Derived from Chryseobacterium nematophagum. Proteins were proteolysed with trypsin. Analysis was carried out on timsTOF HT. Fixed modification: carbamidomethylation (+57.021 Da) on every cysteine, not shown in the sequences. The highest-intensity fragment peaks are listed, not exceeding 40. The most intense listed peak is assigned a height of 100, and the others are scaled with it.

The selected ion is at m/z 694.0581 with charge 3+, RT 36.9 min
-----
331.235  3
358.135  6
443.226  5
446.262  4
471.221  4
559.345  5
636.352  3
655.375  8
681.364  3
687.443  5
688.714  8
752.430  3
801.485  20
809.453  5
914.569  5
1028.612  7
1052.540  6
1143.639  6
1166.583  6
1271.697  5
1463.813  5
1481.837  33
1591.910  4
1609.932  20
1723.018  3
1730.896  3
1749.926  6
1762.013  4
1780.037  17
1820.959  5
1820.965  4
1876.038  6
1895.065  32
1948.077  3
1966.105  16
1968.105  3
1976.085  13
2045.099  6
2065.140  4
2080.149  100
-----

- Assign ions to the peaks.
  {"y3": 331.24, "b4": 358.14, "a5": 443.23, "y4": 446.26, "b5": 471.22, "y5": 559.35, "y11^2": 636.35, "y6": 687.44, "y7": 801.49, "b8": 809.45, "y8": 914.57, "y9": 1028.61, "b10": 1052.54, "y10": 1143.64, "b11": 1166.58, "y11": 1271.70, "y13-18": 1463.81, "y13": 1481.84, "y14-18": 1591.91, "y14": 1609.93, "y15": 1723.02, "b16": 1749.93, "y16-18": 1762.01, "y16": 1780.04, "b17": 1820.96, "y17": 1895.07, "y18-18": 1948.08, "y18": 1966.11, "precursor": 2080.15}

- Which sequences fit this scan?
  NADGIKPIQDNINKIDAIK
Assignment confidence: 99%

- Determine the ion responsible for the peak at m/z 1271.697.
  The m/z 1271.697 peak is y11, meaning the last 11 residues (QDNINKIDAIK), charge 1+.